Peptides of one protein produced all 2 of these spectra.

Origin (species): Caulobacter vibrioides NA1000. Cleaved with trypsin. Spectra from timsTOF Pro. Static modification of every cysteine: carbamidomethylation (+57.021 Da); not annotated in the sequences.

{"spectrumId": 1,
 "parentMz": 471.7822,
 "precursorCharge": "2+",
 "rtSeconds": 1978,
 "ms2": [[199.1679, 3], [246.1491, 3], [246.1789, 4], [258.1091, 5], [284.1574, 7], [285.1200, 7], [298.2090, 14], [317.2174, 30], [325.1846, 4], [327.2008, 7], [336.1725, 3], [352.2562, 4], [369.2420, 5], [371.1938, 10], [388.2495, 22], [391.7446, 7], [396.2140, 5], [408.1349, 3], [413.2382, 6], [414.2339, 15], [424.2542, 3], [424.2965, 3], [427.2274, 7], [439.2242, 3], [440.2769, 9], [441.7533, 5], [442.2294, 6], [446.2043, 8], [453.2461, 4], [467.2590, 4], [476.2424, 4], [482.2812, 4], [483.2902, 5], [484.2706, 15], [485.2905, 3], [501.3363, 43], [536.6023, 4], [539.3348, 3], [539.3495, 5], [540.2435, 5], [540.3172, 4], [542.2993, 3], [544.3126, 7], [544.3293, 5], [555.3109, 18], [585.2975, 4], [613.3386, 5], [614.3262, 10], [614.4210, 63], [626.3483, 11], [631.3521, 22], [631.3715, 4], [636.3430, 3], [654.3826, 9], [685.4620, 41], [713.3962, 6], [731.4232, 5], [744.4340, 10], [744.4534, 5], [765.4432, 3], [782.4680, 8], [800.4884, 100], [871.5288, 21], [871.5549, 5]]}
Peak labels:
- y2, 246.1789
- y3, 317.2174
- y4, 388.2495
- y5, 501.3363
- y6, 614.4210
- y7, 685.4620
- y8, 800.4884
- y9, 871.5288
- b3, 258.1091
- b5, 442.2294
- b6, 555.3109
- b7, 626.3483
- y8-H2O, 782.4680
- y8-H2O(2+), 391.7446
- a5, 414.2339
- int ALL, 298.2090
- int ADAL, 371.1938
- int DALL, 413.2382
Top candidate: AADALLAAVK
ID confidence: 99%
Alternatives: none close

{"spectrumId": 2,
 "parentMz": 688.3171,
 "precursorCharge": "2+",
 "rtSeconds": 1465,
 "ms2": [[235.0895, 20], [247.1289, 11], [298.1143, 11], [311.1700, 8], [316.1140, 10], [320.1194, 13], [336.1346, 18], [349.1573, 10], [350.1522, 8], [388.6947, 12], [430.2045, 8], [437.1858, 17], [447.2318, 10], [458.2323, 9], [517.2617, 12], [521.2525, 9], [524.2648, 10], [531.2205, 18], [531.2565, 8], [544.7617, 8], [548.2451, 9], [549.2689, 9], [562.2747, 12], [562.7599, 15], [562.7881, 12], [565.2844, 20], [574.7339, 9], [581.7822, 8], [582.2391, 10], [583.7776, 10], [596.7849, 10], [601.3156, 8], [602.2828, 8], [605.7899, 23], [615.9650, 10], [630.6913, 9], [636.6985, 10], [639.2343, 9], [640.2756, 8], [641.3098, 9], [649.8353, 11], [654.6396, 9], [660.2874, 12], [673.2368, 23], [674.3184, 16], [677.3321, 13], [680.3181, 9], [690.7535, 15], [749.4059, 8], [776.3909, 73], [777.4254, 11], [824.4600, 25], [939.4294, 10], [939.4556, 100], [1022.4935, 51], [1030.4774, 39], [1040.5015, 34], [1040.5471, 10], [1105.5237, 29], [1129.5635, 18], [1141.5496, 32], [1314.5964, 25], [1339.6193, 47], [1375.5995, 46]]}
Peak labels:
- y2, 235.0895
- y3, 336.1346
- y4, 437.1858
- b5, 549.2689
- b6, 677.3321
- b7, 776.3909
- b7(2+), 388.6947
- b8, 939.4556
- b9, 1040.5015
- b10, 1141.5496
- y5-H2O, 582.2391
- b4-H2O, 430.2045
- b5-H2O, 531.2565
- b6-NH3, 660.2874
- b9-H2O, 1022.4935
- b10-H2O(2+), 562.2747
- b10-NH3(2+), 562.7599
- b11-H2O(2+), 605.7899
Top candidate: KGFDTQVYTTSE
ID confidence: 99%
Alternatives: none close

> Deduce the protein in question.
3-isopropylmalate dehydrogenase (leuB, Q9ABN3).

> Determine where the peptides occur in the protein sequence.
KGFDTQVYTTSE (152-163), AADALLAAVK (312-321).

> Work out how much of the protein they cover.
Coverage 6% (22/350 residues).